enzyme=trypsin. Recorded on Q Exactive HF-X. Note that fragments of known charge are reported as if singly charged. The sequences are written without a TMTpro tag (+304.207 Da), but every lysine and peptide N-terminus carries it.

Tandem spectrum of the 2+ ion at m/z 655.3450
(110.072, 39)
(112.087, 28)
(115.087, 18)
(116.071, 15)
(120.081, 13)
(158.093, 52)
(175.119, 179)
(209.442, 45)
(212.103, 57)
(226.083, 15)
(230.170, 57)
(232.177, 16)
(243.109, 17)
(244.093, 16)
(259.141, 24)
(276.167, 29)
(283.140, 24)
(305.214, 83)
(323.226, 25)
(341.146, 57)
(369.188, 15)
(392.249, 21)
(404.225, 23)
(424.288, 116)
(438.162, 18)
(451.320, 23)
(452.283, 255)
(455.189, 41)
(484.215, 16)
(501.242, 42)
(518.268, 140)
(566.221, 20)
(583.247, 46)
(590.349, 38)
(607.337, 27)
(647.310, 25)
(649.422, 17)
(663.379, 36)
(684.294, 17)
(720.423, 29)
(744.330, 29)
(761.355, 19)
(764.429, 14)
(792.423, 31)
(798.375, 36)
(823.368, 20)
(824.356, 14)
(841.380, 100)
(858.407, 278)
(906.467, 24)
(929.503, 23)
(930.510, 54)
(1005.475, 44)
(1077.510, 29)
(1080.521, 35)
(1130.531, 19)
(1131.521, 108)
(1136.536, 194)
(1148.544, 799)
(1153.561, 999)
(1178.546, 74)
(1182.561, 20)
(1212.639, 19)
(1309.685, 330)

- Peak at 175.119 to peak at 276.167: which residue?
  Taking the difference yields 101.048, in agreement with threonine (T), residue mass 101.048.

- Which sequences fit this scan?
  1. FPNQ(deam)NQTR 0.99

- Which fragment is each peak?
  175.119 y1 +R
276.167 y2 +T
404.225 y3 +Q
518.268 y4 +N
647.310 y5 +Q(deam)
761.355 y6 +N
858.407 y7 +P
452.283 b1 +F
663.379 b3 +PN
792.423 b4 +Q(deam)
906.467 b5 +N
158.093 y1-NH3
259.141 y2-NH3
501.242 y4-NH3
744.330 y6-NH3
841.380 y7-NH3
424.288 a1
764.429 a4
1309.685 precursor
341.146 internal PNQ(deam)
455.189 internal PNQ(deam)N
583.247 internal PNQ(deam)NQ
684.294 internal PNQ(deam)NQT
112.087 imm R-NH3
120.081 imm F
305.214 cleaved tag

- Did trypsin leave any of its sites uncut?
  The peptide contains none.

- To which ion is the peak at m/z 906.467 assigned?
  m/z 906.467: b5, the first 5 residues (FPNQN), charge 1+.

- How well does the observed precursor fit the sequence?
  Theoretical m/z 655.3446; mass error +0.6 ppm.